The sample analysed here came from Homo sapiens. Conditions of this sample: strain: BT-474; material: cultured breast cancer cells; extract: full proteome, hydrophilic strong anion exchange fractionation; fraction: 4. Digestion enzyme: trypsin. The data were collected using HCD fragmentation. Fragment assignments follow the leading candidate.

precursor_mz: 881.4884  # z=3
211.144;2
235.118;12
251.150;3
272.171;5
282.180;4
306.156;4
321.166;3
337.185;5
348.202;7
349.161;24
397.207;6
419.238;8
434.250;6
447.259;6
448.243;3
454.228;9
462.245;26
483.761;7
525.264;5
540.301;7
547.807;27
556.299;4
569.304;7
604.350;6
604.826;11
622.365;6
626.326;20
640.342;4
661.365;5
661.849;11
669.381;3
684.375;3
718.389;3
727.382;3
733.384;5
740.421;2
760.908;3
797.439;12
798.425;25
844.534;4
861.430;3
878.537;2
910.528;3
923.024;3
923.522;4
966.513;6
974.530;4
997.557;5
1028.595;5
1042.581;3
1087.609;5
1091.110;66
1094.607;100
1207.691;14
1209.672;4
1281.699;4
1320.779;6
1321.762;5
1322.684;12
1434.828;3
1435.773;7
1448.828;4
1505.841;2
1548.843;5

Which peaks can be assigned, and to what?
- y2, 272.171
- y3, 419.238
- y4, 556.299
- y5, 669.381
- y6, 740.421
- y7, 797.439
- y8, 910.528
- y9, 997.557
- y10, 1094.607
- y10^2+, 547.807
- y11, 1207.691
- y11^2+, 604.350
- y12, 1320.779
- y14, 1448.828
- y18^2+, 923.024
- y21^2+, 1042.581
- y22^2+, 1091.110
- b3, 349.161
- b4, 462.245
- b7, 727.382
- b8, 798.425
- b9^2+, 448.243
- b10, 966.513
- b10^2+, 483.761
- b11^2+, 540.301
- b13^2+, 626.326
- b14, 1322.684
- b14^2+, 661.849
- b15, 1435.773
- b15^2+, 718.389
- b16, 1548.843
- b19^2+, 923.522
- a3, 321.166
- a4, 434.250
- internal-LP, 211.144
- internal-PH, 235.118
- internal-HL, 251.150
- internal-PAL, 282.180
- internal-PPAA, 337.185
- internal-PHL, 348.202
- internal-PALD, 397.207
- internal-PALDG, 454.228
- internal-PALDGA, 525.264

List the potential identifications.
[Carbamyl]-APHLPPAAPALDGALLPSLGALHFPR
How sure: near certain, 99%